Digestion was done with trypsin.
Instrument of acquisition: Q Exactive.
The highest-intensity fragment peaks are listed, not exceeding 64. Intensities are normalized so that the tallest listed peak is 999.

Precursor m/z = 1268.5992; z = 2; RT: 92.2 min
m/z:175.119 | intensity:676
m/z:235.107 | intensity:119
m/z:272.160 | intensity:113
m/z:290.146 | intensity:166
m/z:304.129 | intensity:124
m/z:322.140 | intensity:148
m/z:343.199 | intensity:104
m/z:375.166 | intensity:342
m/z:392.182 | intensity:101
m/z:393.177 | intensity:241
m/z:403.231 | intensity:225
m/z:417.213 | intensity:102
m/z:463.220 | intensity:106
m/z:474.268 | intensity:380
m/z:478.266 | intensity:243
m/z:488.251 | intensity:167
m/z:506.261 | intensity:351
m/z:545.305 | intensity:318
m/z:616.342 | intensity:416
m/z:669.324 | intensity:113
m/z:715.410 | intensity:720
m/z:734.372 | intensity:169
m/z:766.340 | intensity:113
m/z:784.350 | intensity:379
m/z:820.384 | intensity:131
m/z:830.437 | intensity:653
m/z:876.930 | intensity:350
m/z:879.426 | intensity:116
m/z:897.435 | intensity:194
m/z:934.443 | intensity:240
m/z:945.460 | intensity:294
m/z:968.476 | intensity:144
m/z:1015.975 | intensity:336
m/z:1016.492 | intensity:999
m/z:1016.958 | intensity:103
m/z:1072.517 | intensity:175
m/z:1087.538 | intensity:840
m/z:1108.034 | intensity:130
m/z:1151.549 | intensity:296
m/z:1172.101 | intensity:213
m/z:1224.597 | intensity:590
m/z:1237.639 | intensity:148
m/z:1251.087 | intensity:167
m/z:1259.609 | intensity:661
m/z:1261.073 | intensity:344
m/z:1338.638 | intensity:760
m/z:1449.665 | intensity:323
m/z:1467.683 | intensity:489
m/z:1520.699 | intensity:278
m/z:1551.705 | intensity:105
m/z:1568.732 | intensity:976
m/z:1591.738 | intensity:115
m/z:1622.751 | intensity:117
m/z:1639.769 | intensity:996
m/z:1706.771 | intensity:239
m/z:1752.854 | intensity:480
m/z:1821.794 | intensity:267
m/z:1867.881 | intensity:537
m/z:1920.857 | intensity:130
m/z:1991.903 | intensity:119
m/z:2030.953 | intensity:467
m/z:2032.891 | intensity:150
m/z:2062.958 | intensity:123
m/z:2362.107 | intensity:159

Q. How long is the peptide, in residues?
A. 24 residues long.

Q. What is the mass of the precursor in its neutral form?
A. The m/z less the proton mass (1.00728), all multiplied by 2, is 2535.184 Da.

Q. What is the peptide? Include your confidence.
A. YASALYDLATENHAADDVAAALDR
How sure: 99%
Lower-ranked matches: -

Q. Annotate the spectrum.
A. 175.119 = y1, 235.107 = b2, 272.160 = int SAL, 290.146 = y2, 304.129 = b3-H2O, 322.140 = b3, 343.199 = int ASAL, 375.166 = b4-H2O, 392.182 = int LYD, 393.177 = b4, 403.231 = y3, 463.220 = int ALYD, 474.268 = y4, 478.266 = a5, 488.251 = b5-H2O, 506.261 = b5, 545.305 = y5, 616.342 = y6, 669.324 = b6, 715.410 = y7, 766.340 = b7-H2O, 784.350 = b7, 820.384 = y16++, 830.437 = y8, 876.930 = y17++, 879.426 = b8-H2O, 897.435 = b8, 934.443 = y18++, 945.460 = y9, 968.476 = b9, 1015.975 = y19++, 1016.492 = y10, 1072.517 = y20++, 1087.538 = y11, 1108.034 = y21++, 1151.549 = y22++, 1224.597 = y12, 1338.638 = y13, 1449.665 = b13, 1467.683 = y14, 1520.699 = b14, 1551.705 = y15-NH3, 1568.732 = y15, 1591.738 = b15, 1622.751 = y16-NH3, 1639.769 = y16, 1706.771 = b16, 1752.854 = y17, 1821.794 = b17, 1867.881 = y18, 1920.857 = b18, 1991.903 = b19, 2030.953 = y19

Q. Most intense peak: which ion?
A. That's y10 at m/z 1016.492, in other words the last 10 residues (ADDVAAALDR), charge 1+.

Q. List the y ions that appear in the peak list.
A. y1, y2, y3, y4, y5, y6, y7, y8, y9, y10, y11, y12, y13, y14, y15, y16, y17, y18, y19, y20, y21 and y22.

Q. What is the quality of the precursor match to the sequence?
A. The theoretical value, m/z 1268.6012, yields a relative error of -1.5 ppm.